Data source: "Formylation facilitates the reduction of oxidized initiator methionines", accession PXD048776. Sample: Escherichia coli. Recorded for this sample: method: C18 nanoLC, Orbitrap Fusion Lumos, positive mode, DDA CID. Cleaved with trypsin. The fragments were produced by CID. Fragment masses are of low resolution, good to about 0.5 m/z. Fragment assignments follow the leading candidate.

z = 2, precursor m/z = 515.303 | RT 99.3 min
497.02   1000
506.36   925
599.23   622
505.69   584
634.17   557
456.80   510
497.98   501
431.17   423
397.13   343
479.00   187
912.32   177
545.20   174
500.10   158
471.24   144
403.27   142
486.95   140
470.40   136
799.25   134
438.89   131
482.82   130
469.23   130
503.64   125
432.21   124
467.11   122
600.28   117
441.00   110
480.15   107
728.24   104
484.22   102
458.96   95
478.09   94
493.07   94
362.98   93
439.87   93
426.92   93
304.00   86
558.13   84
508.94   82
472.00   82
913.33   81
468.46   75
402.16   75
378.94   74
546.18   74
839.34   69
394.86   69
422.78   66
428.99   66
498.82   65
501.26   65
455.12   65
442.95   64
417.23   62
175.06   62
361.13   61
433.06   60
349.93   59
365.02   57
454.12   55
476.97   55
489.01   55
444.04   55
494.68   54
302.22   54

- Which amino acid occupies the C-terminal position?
  The residue is valine (V).

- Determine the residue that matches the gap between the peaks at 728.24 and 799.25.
  The two peaks differ by 71.01; this matches alanine (A), residue mass 71.04.

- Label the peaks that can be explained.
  [(302.22, "y3"), (403.27, "a4"), (431.17, "y4 or b4"), (484.22, "y5-H2O"), (506.36, "prec-H2O++"), (599.23, "y6"), (600.28, "y6 isotope"), (728.24, "b7"), (799.25, "b8"), (912.32, "b9"), (913.33, "b9 isotope")]

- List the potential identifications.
  FLAVPAEALV - 0.95